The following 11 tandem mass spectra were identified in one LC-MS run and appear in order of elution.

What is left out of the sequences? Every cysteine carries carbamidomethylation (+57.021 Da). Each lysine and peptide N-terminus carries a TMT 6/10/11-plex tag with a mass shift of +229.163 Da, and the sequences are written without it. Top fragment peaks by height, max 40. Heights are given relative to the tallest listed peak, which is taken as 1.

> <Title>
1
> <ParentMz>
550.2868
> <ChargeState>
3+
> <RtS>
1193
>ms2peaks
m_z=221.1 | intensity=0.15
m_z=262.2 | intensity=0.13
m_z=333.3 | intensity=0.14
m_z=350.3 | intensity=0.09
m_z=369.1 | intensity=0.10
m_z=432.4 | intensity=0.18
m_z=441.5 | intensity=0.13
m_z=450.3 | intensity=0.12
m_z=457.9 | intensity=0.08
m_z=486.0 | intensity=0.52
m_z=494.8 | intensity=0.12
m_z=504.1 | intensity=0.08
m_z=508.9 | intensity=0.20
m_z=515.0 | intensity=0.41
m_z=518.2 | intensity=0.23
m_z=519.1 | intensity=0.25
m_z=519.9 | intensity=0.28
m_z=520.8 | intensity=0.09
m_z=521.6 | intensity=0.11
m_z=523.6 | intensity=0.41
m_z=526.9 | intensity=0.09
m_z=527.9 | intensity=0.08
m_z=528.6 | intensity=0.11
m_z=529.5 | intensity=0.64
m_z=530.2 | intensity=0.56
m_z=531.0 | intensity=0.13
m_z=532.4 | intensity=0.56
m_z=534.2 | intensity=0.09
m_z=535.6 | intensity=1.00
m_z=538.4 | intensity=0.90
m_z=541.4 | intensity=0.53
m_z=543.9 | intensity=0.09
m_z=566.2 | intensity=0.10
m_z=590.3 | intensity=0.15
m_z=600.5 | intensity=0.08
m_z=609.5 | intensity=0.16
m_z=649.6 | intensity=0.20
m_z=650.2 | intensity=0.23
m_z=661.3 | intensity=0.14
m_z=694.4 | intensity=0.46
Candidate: QSPNSSSAAASVASR, probability 90%
Theoretical neutral mass: 1647.8379 Da; From protein: Probable E3 ubiquitin-protein ligase IRF2BPL (IRF2BPL, Q9H1B7)
Ions assigned:
  262.2 y2+
  333.3 y3+
  432.4 y4+
  519.1 y5+
  590.3 y6+
  661.3 y7+
  494.8 b8++
  530.2 b9++
  609.5 b11++
  694.4 b13++
  486.0 b8-H2O++
  600.5 b11-H2O++

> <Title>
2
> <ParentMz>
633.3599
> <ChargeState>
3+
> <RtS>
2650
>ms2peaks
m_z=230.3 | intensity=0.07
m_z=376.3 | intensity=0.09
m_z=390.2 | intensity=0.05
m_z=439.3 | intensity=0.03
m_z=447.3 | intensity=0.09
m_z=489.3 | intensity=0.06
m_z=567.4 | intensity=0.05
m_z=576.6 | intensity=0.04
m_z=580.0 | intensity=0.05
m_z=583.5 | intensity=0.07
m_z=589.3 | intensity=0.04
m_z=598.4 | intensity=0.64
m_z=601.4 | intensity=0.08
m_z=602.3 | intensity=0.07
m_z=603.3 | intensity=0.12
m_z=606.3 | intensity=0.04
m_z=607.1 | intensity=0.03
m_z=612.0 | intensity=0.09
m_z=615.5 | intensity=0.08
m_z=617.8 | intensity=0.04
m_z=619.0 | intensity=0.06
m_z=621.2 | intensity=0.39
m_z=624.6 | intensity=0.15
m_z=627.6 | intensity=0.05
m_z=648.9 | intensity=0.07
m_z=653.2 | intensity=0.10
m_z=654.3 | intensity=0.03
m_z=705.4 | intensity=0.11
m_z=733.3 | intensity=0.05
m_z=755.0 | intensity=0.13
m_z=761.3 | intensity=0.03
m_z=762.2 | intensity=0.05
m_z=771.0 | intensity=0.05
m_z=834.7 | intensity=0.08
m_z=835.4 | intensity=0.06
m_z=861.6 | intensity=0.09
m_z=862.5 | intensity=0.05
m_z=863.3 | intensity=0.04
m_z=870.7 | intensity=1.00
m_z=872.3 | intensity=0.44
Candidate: CVIMCQGSKK, probability 90%
Theoretical neutral mass: 1897.0556 Da; From protein: U5 small nuclear ribonucleoprotein 200 kDa helicase (SNRNP200, O75643)
Ions assigned:
  376.3 y1+
  648.9 y7++
  755.0 y9++
  390.2 b1+
  489.3 b2+
  733.3 b4+
  447.3 b5++
  705.4 y8++ or a4+

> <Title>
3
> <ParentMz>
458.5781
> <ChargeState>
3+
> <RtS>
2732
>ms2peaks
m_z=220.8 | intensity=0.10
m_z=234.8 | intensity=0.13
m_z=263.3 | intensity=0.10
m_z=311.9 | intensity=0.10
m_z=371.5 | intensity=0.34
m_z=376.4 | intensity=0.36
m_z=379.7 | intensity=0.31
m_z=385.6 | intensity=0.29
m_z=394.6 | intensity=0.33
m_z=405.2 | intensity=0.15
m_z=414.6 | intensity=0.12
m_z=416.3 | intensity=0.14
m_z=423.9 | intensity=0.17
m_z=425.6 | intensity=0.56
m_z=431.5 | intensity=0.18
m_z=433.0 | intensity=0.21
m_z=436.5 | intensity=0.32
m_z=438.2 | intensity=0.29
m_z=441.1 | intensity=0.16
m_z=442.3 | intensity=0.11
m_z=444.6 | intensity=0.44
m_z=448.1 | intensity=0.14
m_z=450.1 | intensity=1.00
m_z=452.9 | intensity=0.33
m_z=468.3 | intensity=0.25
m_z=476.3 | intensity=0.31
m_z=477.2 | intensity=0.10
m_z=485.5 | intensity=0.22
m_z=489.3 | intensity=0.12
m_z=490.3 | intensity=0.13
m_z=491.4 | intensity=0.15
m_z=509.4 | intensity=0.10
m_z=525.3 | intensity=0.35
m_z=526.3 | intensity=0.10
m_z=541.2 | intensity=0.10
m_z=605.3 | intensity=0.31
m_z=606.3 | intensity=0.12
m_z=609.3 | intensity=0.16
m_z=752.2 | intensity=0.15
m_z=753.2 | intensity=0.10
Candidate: THGPFEAVMR, probability 99%
Theoretical neutral mass: 1372.7124 Da; From protein: E3 ubiquitin-protein ligase RNF213 (RNF213, Q63HN8)
Ions assigned:
  405.2 y3+
  476.3 y4+
  605.3 y5+
  752.2 y6+
  425.6 y7++
  468.3 b2+
  234.8 b2++
  525.3 b3+
  263.3 b3++
  311.9 b4++
  450.1 b6++
  485.5 b7++
  416.3 y7-H2O++
  376.4 b5-H2O++ or y6++
  452.9 precursor-H2O+++
  477.2 y4+ 13C
  526.3 b3+ 13C
  606.3 y5+ 13C

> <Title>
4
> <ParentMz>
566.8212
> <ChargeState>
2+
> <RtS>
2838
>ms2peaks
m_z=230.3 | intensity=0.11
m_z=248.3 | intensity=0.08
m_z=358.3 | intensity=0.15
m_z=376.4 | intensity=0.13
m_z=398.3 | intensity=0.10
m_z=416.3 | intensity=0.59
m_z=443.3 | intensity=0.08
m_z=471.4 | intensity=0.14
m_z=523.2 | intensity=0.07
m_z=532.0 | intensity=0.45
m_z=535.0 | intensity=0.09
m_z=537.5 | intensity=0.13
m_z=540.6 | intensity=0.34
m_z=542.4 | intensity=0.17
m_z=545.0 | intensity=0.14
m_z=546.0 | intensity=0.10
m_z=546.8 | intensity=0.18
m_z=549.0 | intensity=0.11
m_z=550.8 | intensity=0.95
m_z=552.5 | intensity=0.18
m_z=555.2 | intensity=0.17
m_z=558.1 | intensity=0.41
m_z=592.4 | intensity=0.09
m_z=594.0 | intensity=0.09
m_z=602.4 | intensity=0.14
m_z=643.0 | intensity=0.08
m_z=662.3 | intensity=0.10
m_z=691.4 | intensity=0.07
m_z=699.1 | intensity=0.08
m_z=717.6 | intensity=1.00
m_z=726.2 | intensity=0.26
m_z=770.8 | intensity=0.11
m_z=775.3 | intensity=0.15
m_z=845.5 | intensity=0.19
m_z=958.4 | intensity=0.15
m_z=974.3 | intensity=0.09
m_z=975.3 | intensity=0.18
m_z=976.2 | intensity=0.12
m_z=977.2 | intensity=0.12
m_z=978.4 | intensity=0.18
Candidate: QIMDQLR, probability 99%
Theoretical neutral mass: 1131.6273 Da; From protein: Mediator of RNA polymerase II transcription subunit 30 (MED30, Q96HR3)
Ions assigned:
  416.3 y3+
  662.3 y5+
  358.3 b1+
  471.4 b2+
  602.4 b3+
  717.6 b4+
  845.5 b5+
  958.4 b6+
  398.3 y3-H2O+
  443.3 a2+
  558.1 precursor-H2O++

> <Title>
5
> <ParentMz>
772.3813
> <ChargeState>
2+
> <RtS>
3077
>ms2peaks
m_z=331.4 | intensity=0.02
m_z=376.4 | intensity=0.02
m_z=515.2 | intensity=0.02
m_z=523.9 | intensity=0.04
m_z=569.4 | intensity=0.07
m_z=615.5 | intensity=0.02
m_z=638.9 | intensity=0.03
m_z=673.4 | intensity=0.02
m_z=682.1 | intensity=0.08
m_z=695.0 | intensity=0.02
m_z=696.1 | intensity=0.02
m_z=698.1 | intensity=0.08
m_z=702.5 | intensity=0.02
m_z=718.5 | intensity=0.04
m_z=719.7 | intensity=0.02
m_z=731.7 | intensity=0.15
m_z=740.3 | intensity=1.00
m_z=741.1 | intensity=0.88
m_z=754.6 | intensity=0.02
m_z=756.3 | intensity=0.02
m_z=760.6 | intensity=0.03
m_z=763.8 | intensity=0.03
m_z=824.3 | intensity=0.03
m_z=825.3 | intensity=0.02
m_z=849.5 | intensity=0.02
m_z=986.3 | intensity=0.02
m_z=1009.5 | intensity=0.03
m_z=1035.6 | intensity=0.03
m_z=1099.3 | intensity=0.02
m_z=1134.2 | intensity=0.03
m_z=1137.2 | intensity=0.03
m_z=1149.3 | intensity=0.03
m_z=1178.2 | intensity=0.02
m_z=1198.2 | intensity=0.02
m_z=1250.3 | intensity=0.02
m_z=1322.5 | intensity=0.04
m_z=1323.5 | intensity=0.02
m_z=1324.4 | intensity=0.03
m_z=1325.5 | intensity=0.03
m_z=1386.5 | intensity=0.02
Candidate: TGM[Oxidation]CFSGLVNGR, probability 90%
Theoretical neutral mass: 1542.7486 Da; From protein: Fibrillin-2 (FBN2, P35556)
Ions assigned:
  702.5 y7+
  849.5 y8+
  1009.5 y9+
  824.3 b5-H2O+

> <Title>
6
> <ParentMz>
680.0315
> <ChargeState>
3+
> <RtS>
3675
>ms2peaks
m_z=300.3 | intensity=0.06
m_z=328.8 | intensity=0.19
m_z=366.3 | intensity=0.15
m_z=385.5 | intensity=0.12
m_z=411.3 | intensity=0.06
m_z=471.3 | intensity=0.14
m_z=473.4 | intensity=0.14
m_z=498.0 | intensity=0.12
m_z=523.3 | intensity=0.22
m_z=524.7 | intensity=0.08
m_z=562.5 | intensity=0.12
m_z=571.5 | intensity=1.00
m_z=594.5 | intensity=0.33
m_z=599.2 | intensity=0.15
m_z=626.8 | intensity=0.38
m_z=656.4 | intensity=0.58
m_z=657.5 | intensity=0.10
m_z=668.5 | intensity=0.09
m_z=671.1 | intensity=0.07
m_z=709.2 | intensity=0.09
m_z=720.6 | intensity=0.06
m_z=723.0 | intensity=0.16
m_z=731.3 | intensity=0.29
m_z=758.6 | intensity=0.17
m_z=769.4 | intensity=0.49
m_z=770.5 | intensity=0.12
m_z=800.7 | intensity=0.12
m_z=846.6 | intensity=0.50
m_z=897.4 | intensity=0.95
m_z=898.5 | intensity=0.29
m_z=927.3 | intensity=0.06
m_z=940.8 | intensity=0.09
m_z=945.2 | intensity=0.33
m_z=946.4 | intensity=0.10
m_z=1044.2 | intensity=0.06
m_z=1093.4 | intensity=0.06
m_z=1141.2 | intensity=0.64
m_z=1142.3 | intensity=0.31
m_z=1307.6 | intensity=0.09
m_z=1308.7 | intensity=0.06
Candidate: LQQGLQPVVDHATCSR, probability 99%
Theoretical neutral mass: 2037.0628 Da; From protein: Chymotrypsin-C (CTRC, Q99895)
Ions assigned:
  523.3 y4+
  594.5 y5+
  731.3 y6+
  366.3 y6++
  846.6 y7+
  945.2 y8+
  473.4 y8++
  571.5 y10++
  720.6 y13++
  471.3 b2+
  599.2 b3+
  300.3 b3++
  656.4 b4+
  328.8 b4++
  769.4 b5+
  385.5 b5++
  897.4 b6+
  498.0 b7++
  1307.6 b10+
  723.0 b11++
  758.6 b12++
  927.3 y8-H2O+
  562.5 y10-H2O++
  657.5 b4+ 13C
  770.5 b5+ 13C
  898.5 b6+ 13C
  946.4 y8+ 13C
  1308.7 b10+ 13C

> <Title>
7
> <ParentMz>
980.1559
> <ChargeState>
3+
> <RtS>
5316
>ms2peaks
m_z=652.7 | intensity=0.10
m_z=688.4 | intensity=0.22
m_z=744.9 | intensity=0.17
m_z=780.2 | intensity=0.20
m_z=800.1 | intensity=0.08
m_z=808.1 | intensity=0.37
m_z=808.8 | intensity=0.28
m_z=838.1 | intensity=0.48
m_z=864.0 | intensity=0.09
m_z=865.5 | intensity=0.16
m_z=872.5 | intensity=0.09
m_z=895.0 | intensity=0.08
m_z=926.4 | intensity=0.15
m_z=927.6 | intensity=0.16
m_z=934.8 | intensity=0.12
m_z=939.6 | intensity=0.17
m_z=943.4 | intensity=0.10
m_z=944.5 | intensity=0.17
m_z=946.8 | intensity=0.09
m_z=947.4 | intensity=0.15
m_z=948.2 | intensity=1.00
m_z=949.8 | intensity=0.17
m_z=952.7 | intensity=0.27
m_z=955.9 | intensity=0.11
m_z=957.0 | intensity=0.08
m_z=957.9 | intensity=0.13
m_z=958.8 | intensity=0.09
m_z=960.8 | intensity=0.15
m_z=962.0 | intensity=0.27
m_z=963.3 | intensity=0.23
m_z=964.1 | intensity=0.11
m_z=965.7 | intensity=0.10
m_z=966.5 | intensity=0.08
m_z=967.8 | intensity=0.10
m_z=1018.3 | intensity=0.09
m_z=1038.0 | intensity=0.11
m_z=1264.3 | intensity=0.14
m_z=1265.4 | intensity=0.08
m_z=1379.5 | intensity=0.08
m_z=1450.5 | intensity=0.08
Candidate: AMAKDEEAALADGEDVPYENSVR, probability 90%
Theoretical neutral mass: 2937.4432 Da; From protein: Serine/threonine-protein kinase SMG1 (SMG1, Q96Q15)
Ions assigned:
  963.3 y8+
  1379.5 y12+
  1450.5 y13+
  688.4 b9++
  744.9 b10++
  838.1 b12++
  1038.0 b16++

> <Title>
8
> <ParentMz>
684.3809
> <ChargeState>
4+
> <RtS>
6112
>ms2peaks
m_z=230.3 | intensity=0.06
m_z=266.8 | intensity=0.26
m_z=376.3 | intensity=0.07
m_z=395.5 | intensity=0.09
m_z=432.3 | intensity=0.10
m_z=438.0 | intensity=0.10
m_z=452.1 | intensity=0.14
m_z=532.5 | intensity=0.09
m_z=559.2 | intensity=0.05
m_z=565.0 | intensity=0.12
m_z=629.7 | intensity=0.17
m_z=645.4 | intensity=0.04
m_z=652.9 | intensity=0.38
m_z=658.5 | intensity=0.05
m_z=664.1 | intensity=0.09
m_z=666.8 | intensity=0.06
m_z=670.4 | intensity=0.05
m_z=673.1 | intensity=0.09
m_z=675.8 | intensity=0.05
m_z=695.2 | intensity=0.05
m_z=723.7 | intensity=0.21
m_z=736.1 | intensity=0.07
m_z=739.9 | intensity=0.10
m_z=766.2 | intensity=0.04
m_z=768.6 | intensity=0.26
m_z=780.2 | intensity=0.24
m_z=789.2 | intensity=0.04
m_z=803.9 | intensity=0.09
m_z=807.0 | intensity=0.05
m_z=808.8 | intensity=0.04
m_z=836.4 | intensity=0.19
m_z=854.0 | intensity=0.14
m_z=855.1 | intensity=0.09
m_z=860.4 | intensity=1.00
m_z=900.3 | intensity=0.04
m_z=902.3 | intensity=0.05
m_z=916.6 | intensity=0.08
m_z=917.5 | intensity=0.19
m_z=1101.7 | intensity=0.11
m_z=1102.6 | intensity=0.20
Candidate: SDKLPEEMGLLQGSSGDKR, probability 99%
Theoretical neutral mass: 2733.4940 Da; From protein: Cell surface glycoprotein MUC18 (MCAM, P43121)
Ions assigned:
  532.5 y2+
  266.8 y2++
  645.4 y10++
  739.9 y12++
  803.9 y13++
  768.6 y17+++
  807.0 y18+++
  432.3 b2+
  395.5 b3++
  452.1 b4++
  565.0 b6++
  629.7 b7++
  695.2 b8++
  723.7 b9++
  780.2 b10++
  836.4 b11++
  860.4 y6-H2O+

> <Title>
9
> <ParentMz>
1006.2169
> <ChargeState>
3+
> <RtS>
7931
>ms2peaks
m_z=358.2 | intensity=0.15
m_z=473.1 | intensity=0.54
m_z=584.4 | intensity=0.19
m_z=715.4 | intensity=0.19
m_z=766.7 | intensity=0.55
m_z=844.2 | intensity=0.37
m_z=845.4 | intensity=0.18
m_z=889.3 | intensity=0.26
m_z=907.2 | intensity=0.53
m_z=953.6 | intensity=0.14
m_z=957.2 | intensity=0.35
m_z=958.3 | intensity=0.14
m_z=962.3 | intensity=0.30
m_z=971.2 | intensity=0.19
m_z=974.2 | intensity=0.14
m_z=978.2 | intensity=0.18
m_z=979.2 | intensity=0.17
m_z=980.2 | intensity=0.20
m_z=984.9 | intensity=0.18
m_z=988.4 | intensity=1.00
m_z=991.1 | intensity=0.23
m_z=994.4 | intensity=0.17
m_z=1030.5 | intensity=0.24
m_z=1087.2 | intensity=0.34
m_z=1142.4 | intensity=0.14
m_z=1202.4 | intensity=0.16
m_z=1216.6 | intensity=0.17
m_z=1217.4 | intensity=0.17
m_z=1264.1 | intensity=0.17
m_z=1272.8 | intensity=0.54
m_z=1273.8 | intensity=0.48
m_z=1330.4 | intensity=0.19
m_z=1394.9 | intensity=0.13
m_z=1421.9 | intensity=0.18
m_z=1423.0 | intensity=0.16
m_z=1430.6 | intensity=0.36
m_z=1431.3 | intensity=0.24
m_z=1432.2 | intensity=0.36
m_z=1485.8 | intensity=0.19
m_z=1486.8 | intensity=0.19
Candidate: QLLMELGQNNDSEIEENKPK, probability 99%
Theoretical neutral mass: 3015.6155 Da; From protein: Inositol hexakisphosphate and diphosphoinositol-pentakisphosphate kinase 2 (PPIP5K2, O43314)
Ions assigned:
  473.1 y2+
  1202.4 y6+
  766.7 y9++
  1030.5 y14++
  1087.2 y15++
  1330.4 y19++
  584.4 b3+
  715.4 b4+
  844.2 b5+
  957.2 b6+
  1142.4 b8+
  1485.8 b11+
  1272.8 b18++
  1264.1 b18-NH3++ or b18-H2O++
  845.4 b5+ 13C
  958.3 b6+ 13C
  1486.8 b11+ 13C

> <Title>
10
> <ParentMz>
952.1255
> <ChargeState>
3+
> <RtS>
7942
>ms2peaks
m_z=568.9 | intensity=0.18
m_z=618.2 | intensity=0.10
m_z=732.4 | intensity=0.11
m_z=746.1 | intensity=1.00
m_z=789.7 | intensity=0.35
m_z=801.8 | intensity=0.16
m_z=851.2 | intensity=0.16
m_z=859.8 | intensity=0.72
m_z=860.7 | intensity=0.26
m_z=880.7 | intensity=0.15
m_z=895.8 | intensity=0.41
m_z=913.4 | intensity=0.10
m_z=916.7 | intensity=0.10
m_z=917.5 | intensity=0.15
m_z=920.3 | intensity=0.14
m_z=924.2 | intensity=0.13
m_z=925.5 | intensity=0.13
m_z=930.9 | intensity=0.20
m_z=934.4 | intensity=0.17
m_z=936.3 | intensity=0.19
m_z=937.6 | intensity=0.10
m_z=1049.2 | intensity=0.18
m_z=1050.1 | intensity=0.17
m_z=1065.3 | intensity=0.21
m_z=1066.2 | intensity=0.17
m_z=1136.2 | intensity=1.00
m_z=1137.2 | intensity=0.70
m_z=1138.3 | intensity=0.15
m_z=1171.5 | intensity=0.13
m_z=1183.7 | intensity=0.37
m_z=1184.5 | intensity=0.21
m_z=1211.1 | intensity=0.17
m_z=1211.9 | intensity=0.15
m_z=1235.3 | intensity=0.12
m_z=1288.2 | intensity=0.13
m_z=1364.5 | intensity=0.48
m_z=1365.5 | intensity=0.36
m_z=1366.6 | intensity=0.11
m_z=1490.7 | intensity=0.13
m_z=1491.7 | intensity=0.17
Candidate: VTTEEFEAPMPSAVSGDDSQLTASR, probability 90%
Theoretical neutral mass: 2853.3541 Da; From protein: Biorientation of chromosomes in cell division protein 1-like 1 (BOD1L1, Q8NFC6)
Ions assigned:
  1049.2 y10+
  1136.2 y11+
  1235.3 y12+
  618.2 y12++
  1490.7 y15+
  746.1 y15++
  895.8 y18++
  936.3 b6+
  1065.3 b7+
  1364.5 b10+
  1211.1 b21++
  859.8 y17++ or b14++
  1066.2 b7+ 13C
  1137.2 y11+ 13C
  1365.5 b10+ 13C

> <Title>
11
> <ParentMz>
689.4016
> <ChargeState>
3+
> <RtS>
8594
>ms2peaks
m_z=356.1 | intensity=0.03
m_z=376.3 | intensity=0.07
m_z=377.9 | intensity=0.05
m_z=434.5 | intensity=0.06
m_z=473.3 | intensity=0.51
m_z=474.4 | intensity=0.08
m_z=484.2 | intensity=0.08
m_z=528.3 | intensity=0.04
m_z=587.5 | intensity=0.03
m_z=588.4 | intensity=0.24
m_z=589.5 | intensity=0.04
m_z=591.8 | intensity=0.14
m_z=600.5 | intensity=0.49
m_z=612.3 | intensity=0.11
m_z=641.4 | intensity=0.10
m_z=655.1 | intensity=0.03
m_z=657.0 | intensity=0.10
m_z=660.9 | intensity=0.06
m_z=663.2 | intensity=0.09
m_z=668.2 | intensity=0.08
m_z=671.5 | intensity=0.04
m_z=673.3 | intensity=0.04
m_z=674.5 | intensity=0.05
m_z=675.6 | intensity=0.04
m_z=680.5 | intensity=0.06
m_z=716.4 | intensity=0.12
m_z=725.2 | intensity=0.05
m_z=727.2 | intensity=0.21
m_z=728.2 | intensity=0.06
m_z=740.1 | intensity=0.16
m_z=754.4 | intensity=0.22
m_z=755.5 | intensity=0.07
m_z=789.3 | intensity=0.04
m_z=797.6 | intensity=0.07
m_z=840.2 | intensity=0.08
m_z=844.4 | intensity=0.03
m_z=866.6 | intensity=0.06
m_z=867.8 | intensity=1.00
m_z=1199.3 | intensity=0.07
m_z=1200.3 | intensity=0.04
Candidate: NALLLLPEEQQDPK, probability 99%
Theoretical neutral mass: 2065.1825 Da; From protein: CCR4-NOT transcription complex subunit 10 (CNOT10, Q9H9A5)
Ions assigned:
  376.3 y1+
  473.3 y2+
  588.4 y3+
  716.4 y4+
  844.4 y5+
  600.5 y8++
  657.0 y9++
  528.3 b3+
  641.4 b4+
  754.4 b5+
  612.3 b9++
  740.1 b11++
  797.6 b12++
  591.8 y8-NH3++ or y8-H2O++
  474.4 y2+ 13C
  589.5 y3+ 13C
  755.5 b5+ 13C

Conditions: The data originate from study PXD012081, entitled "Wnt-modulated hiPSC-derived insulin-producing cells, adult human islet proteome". Sample source (organism): Homo sapiens. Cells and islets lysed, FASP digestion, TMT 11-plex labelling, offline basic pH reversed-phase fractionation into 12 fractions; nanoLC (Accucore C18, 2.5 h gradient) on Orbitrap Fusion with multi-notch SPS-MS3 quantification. Experimental condition: run type: fraction series; material: hiPSC-derived pancreatic endocrine cells and adult pancreatic islets (mixed in TMT pool); extract: basic pH reversed-phase peptide fraction. Proteolysis: trypsin. MS2 spectra: CID, acquired on Orbitrap Fusion. Fragment m/z values are accurate only to about 0.5.